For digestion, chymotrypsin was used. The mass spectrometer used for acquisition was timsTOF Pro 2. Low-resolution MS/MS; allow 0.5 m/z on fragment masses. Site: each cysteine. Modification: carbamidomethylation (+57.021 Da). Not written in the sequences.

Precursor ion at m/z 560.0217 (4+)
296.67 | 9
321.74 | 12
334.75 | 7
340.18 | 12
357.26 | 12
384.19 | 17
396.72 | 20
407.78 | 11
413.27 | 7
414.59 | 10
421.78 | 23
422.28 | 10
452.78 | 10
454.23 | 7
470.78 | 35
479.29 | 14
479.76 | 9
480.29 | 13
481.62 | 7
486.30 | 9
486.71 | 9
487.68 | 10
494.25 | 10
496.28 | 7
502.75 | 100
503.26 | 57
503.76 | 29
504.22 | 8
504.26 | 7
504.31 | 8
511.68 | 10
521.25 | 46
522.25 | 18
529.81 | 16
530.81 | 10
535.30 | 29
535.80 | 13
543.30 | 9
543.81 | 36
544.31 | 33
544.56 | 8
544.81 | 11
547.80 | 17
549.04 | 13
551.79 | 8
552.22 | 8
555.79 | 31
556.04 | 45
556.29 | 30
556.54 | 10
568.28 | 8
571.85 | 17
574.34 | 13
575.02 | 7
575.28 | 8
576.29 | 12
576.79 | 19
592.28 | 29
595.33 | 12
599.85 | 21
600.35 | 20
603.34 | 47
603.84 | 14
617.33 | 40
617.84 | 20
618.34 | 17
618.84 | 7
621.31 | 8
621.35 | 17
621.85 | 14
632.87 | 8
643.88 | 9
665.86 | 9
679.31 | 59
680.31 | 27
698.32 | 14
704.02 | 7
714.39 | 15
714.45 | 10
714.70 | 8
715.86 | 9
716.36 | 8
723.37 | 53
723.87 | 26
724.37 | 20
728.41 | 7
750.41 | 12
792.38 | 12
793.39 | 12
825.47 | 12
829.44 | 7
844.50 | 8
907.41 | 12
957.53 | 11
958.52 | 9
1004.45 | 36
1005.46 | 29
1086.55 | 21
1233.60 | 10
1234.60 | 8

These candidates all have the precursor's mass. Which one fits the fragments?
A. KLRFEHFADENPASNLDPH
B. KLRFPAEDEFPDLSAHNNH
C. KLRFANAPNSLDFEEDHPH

Select B (KLRFPAEDEFPDLSAHNNH). Number of matched b and y ions: 8 for A, 28 for B and 5 for C.

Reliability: secure
Peak assignments: 296.67 is y5++; 321.74 is b5++; 340.18 is y6++; 384.19 is y3; 396.72 is y7++; 454.23 is y8++; 479.29 is b8++; 502.75 is y9++; 521.25 is y4; 522.25 is y4 13C; 543.81 is b9++; 555.79 is p-H2O++++; 576.29 is y10++; 592.28 is y5; 617.33 is b10++; 665.86 is b11++; 679.31 is y6; 680.31 is y6 13C; 698.32 is y12++; 704.02 is y18+++; 723.37 is b12++; 792.38 is y7; 825.47 is b7-NH3; 907.41 is y8; 957.53 is b8; 1004.45 is y9; 1005.46 is y9 13C; 1086.55 is b9; 1233.60 is b10; 1234.60 is b10 13C